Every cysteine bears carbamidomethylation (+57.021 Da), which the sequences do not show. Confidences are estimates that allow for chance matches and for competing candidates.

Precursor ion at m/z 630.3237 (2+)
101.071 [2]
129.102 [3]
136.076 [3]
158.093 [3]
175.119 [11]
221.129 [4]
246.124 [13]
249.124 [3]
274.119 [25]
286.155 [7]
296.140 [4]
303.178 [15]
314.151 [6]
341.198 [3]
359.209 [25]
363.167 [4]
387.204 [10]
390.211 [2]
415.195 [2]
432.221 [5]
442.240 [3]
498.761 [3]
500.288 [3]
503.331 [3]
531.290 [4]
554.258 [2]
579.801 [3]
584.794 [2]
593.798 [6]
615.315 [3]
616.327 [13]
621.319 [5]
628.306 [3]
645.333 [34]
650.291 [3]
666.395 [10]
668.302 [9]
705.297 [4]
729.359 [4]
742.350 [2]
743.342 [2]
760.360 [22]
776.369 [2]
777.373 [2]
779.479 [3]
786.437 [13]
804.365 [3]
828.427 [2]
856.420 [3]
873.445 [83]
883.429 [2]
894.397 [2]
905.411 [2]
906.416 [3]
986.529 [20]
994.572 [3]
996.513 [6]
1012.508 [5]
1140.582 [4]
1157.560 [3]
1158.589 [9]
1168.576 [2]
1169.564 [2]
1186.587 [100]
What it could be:
1. CLILIY(ph)EKK | 99%
PTMs: phosphorylation on Y6
Monoisotopic mass: 1258.6396 Da
Precursor mass error: -5.4 ppm
Precursor neutral mass: 1258.633 Da
Residues the ladder does not order: C1-L2, I5-K9
What each peak is:
101.071 [2] "unassigned"
129.102 [3] "y1-H2O"
136.076 [3] "imm. Y"
158.093 [3] "unassigned"
175.119 [11] "unassigned"
221.129 [4] "unassigned"
246.124 [13] "a2"
249.124 [3] "unassigned"
274.119 [25] "b2"
286.155 [7] "unassigned"
296.140 [4] "unassigned"
303.178 [15] "unassigned"
314.151 [6] "unassigned"
341.198 [3] "unassigned"
359.209 [25] "a3"
363.167 [4] "unassigned"
387.204 [10] "b3"
390.211 [2] "unassigned"
415.195 [2] "unassigned"
432.221 [5] "unassigned"
442.240 [3] "unassigned"
498.761 [3] "unassigned"
500.288 [3] "b4"
503.331 [3] "unassigned"
531.290 [4] "unassigned"
554.258 [2] "unassigned"
579.801 [3] "unassigned"
584.794 [2] "unassigned"
593.798 [6] "unassigned"
615.315 [3] "unassigned"
616.327 [13] "unassigned"
621.319 [5] "parent-H2O++"
628.306 [3] "unassigned"
645.333 [34] "unassigned"
650.291 [3] "unassigned"
666.395 [10] "unassigned"
668.302 [9] "unassigned"
705.297 [4] "unassigned"
729.359 [4] "unassigned"
742.350 [2] "y5-H2O"
743.342 [2] "y5-NH3"
760.360 [22] "y5"
776.369 [2] "unassigned"
777.373 [2] "unassigned"
779.479 [3] "unassigned"
786.437 [13] "unassigned"
804.365 [3] "unassigned"
828.427 [2] "unassigned"
856.420 [3] "unassigned"
873.445 [83] "y6"
883.429 [2] "unassigned"
894.397 [2] "unassigned"
905.411 [2] "unassigned"
906.416 [3] "unassigned"
986.529 [20] "y7"
994.572 [3] "unassigned"
996.513 [6] "unassigned"
1012.508 [5] "unassigned"
1140.582 [4] "unassigned"
1157.560 [3] "unassigned"
1158.589 [9] "unassigned"
1168.576 [2] "unassigned"
1169.564 [2] "unassigned"
1186.587 [100] "unassigned"

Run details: The sample was prepared from Borreliella burgdorferi. Sample conditions: run type: fraction series; strain: B31-5A4; extract: total proteome, high pH reversed-phase fractionation; fraction: fraction 2.